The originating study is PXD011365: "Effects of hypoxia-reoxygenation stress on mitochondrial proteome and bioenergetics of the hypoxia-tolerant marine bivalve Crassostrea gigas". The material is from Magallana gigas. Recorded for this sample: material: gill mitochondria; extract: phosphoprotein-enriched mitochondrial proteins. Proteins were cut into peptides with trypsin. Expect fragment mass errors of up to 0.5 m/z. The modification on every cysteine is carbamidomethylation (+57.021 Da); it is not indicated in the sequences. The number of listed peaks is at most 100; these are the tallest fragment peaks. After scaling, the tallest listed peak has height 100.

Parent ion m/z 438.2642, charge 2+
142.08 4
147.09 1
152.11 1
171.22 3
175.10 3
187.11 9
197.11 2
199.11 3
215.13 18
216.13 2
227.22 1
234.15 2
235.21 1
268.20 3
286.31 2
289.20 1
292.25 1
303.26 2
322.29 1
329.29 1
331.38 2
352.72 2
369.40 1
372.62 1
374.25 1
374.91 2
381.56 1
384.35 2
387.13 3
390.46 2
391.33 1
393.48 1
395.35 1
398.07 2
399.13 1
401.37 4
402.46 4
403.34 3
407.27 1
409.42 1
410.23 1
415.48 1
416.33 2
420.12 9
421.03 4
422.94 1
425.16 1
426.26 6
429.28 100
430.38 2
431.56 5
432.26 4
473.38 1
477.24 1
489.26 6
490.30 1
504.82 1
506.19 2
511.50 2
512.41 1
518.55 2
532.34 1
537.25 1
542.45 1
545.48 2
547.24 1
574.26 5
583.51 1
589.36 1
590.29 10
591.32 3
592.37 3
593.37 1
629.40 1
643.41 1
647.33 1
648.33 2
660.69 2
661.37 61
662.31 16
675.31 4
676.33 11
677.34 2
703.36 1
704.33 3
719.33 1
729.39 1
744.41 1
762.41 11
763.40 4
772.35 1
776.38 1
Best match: ITATGTALK (0.99)
Modified residues: none
Elemental formula: C38H70N10O13
Calculated monoisotopic mass: 874.5124 Da
Precursor neutral mass: 874.514 Da
Order taken from the database: T6-K9
Peaks accounted for:
432.26: y4
489.26: y5 +G
590.29: y6 +T
661.37: y7 +A
762.41: y8 +T
215.13: b2 +IT
387.13: b4 +AT
197.11: b2-H2O
268.20: b3-H2O
426.26: b5-H2O
187.11: a2
429.28: p-H2O 2+
490.30: y5 M+1
591.32: y6 M+1
662.31: y7 M+1
763.40: y8 M+1